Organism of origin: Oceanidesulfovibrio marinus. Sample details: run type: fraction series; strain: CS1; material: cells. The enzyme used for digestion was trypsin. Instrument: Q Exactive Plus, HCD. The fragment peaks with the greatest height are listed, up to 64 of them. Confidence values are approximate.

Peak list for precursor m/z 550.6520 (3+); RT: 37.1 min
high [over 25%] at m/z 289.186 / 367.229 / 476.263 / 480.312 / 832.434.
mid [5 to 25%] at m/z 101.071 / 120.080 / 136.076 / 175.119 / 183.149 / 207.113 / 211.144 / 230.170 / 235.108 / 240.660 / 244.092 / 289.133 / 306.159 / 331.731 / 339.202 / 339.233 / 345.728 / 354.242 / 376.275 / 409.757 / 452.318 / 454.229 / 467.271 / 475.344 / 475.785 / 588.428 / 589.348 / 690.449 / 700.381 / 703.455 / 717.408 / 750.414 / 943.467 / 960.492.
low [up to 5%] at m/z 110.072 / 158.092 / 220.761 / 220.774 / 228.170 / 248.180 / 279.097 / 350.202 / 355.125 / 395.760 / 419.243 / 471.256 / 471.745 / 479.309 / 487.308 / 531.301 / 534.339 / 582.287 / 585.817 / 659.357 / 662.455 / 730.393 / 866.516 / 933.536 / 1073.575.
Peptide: [TMT6plex]-HIPLQDQLGIMR
Reliability: near certain
Modified residues: a TMT 6/10/11-plex tag on the N-terminus; Calculated monoisotopic mass: 1648.9286 Da; Precursor error: +3.4 ppm; Matched intensity: 77%; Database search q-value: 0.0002; Taxon: Oceanidesulfovibrio marinus; Order taken from the database: none
Assignments: 101.071 [imm. Q] | 110.072 [imm. H] | 158.092 [y1-17] | 175.119 [y1] | 183.149 [IP-28 internal] | 211.144 [IP internal] | 230.170 [tag ion] | 240.660 [b2^2+] | 244.092 [QD internal] | 289.133 [y2-17] | 289.186 [b3^2+] | 306.159 [y2] | 339.202 [PLQ internal] | 339.233 [a1] | 345.728 [b4^2+] | 367.229 [b1] | 409.757 [b5^2+] | 419.243 [y3] | 452.318 [a2] | 454.229 [PLQD internal] | 467.271 [b6^2+] | 471.745 [y8-18^2+] | 476.263 [y4] | 480.312 [b2] | 531.301 [b7^2+] | 582.287 [PLQDQ internal] | 585.817 [y10^2+] | 589.348 [y5] | 662.455 [a4] | 690.449 [b4] | 700.381 [y6-17] | 717.408 [y6] | 832.434 [y7] | 933.536 [b6] | 943.467 [y8-17] | 960.492 [y8] | 1073.575 [y9]
Another precursor seems to contribute: [TMT6plex]-SAVDGATASELVFR, 3+, precursor 551.30. Ions: 487.308 [b3] | 534.339 [y4] | 659.357 [b5] | 730.393 [b6] | 750.414 [y6]